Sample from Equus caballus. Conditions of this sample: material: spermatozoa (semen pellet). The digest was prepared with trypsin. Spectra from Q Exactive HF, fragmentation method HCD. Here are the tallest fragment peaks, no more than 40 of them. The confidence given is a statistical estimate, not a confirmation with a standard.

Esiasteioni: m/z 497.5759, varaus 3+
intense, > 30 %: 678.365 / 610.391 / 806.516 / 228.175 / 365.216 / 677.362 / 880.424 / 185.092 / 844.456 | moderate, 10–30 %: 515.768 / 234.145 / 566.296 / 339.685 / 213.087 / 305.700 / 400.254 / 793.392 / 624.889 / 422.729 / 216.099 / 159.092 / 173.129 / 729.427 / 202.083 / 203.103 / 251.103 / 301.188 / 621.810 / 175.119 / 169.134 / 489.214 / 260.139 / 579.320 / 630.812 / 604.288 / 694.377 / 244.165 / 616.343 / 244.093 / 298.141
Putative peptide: ETETWDIRPESK [confident, 99%]
Modified residues: none; Calculated monoisotopic mass: 1489.7049 Da; Intensity explained: 29%; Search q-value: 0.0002; Source protein: Aspartyl aminopeptidase (DNPEP, F6WT76); Protein's organism: Equus caballus; Residues whose order the peaks leave open: E1-T2, R8-E10, S11-K12
Annotation: 159.09 (immonium W), 203.10 (a2), 213.09 (b2-H2O), 234.15 (y2), 365.22 (y6(2+)), 422.73 (y7(2+)), 515.77 (y8(2+)), 566.30 (y9(2+)), 616.34 (y5), 621.81 (y10-H2O(2+)), 630.81 (y10(2+)), 729.43 (y6), 844.46 (y7)
Looks chimeric with: NESNLKPVPIVGPK (3+), giving 244.09 (b2), 244.17 (y2), 301.19 (y3), 400.25 (y4), 610.39 (y6), 806.52 (y8)